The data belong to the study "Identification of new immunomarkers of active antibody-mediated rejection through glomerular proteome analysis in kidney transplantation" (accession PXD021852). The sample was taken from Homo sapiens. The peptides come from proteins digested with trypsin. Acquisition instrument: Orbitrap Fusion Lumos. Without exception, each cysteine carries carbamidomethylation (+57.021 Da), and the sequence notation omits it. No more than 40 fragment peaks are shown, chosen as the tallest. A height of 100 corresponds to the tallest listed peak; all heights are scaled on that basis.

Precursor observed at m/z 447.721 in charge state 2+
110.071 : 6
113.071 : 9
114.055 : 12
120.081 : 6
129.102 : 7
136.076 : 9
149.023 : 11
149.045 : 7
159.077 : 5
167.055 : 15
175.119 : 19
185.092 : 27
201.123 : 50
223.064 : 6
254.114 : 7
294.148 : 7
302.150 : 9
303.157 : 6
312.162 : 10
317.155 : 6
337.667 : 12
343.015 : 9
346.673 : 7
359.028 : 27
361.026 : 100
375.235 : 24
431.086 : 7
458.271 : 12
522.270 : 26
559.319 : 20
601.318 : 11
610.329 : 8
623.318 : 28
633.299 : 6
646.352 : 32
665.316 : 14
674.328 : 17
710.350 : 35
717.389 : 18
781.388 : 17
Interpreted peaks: 175.119 is y1 | 375.235 is y3 | 522.270 is y4 | 623.318 is y5 | 312.162 is y5 2+ | 710.350 is y6 | 781.388 is y7 | 114.055 is b1 | 185.092 is b2 | 458.271 is y4-CH4SO | 559.319 is y5-CH4SO | 303.157 is y5-H2O 2+ | 646.352 is y6-CH4SO | 346.673 is y6-H2O 2+ | 717.389 is y7-CH4SO | 254.114 is b3-H2O
Best hit: (ac)-AASTM(ox)SIR
Assignment confidence: almost certain
Could also be: none close
Mods: acetylation on the N-terminus and oxidation on M5 | Molecular formula: C35H63N11O14S | Share of listed intensity explained: 45% | Bond coverage: 6 of 7 | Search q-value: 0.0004 | Neutral mass: 893.427 Da